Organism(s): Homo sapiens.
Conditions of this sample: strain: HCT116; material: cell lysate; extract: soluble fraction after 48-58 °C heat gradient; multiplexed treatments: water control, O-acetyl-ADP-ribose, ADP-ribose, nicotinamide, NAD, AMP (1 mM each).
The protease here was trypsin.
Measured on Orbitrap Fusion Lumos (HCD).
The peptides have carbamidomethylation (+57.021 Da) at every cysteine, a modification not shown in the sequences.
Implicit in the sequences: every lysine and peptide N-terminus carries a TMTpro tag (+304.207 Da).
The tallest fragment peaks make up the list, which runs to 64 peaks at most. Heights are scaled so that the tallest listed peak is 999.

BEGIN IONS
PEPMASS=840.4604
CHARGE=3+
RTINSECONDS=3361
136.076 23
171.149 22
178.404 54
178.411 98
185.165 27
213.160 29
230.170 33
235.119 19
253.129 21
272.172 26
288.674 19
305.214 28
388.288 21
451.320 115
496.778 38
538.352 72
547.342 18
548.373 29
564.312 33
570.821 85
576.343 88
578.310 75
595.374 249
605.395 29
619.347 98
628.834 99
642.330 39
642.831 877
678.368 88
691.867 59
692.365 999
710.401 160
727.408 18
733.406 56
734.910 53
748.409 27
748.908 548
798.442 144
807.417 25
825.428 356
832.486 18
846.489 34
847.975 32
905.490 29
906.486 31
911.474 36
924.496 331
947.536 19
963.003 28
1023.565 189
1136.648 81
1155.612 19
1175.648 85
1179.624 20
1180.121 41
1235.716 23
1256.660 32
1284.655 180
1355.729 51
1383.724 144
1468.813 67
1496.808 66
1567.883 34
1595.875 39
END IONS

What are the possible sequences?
{"RDPAFTYEVIVVDDGSK": "99%"}

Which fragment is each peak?
imm(Y) at 136.076, VI-CO internal at 185.165, VI internal at 213.160, b2^2 at 288.674, intact tag at 305.214, y1 at 451.320, b6^2 at 496.778, y2 at 538.352, b2 at 576.343, b7^2 at 578.310, y3 at 595.374, b8^2 at 642.831, b9^2 at 692.365, y4 at 710.401, b4-NH3 at 727.408, b10^2 at 748.908, b11^2 at 798.442, y5-H2O at 807.417, y5 at 825.428, b12^2 at 847.975, b13^2 at 905.490, y6-H2O at 906.486, y6 at 924.496, b14^2 at 963.003, y7 at 1023.565, y8 at 1136.648, b7 at 1155.612, y9 at 1235.716, a8 at 1256.660, b8 at 1284.655, a9 at 1355.729, b9 at 1383.724, a10 at 1468.813, b10 at 1496.808, a11 at 1567.883, b11 at 1595.875

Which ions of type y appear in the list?
y1, y2, y3, y4, y5, y6, y7, y8 and y9.

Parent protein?
Dolichyl-phosphate beta-glucosyltransferase (ALG5, Q9Y673), residues 97 to 113.

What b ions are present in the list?
b2, b6, b7, b8, b9, b10, b11, b12, b13 and b14.

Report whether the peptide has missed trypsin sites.
Missed after R1; count 1.